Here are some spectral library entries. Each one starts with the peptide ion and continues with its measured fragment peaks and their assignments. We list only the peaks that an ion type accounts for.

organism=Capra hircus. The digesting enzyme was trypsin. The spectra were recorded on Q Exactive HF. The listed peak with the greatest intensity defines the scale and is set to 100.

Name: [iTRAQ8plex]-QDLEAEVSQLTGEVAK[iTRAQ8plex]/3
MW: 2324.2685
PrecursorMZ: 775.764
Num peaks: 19
101.072 22 Q immonium
102.055 28 E immonium
159.077 9 internal-TG
201.088 17 internal-EA
216.099 18 internal-SQ
433.270 22 b1
451.313 51 y1
522.352 62 y2
548.294 36 b2
621.417 21 y3
661.379 28 b3
790.418 65 b4
807.483 28 y5
861.458 48 b5
908.525 19 y6
990.505 100 b6
1089.563 19 b7
1158.596 19 b8-H2O
1304.656 11 b9
Match confidence: almost certain, 99%